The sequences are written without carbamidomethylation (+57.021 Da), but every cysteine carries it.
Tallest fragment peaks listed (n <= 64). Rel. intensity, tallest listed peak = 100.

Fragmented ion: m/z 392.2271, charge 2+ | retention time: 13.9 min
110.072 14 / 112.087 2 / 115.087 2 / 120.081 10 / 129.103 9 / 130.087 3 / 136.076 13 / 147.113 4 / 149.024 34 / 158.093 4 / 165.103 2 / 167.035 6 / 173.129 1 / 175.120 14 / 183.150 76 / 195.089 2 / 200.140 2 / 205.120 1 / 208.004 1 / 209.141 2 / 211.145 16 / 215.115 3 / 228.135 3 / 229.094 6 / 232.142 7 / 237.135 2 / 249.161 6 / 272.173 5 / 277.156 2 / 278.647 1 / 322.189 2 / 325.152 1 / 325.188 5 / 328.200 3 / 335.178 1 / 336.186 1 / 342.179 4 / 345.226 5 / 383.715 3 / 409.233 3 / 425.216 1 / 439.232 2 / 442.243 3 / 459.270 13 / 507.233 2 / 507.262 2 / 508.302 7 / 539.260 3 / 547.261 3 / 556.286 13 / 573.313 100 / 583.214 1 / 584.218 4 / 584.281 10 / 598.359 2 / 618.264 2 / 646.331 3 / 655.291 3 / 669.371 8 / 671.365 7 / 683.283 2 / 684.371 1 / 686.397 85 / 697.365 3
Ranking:
1. PLNNLGR, almost certain
Modified residues: none; Formula: C33H58N12O10; Calculated monoisotopic mass: 782.4399 Da; Mass error: -0.3 ppm; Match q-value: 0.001; Protein match: Complement C4-B (C4b, P01029); Protein positions: 946-952; Taxon: Mus musculus; Precursor neutral mass: 782.440 Da; Cleavage: one end was not made by the enzyme; Stretches of unproven order: none
Assigned peaks:
y5	573.313
y6	686.397
a2	183.150
b2	211.145
y1	175.120
y4	459.270
y5-NH3	556.286
y6-NH3	669.371
y2	232.142
int(NN)	229.094
y3	345.226
b3	325.188
int(LNN)	342.179
y1-NH3	158.093
y4-NH3	442.243
p-NH3++	383.715
int(LN)	228.135
y3-NH3	328.200
y2-NH3	215.115
R-NH3 immonium	112.087
b4	439.232
int(LN-CO)	200.140
y5-NH3++	278.647

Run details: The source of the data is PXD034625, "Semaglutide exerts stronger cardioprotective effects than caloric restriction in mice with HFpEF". The sample was taken from Mus musculus. The sample: material: blood plasma. The protein sample was treated with trypsin for digestion. Fragmented by HCD.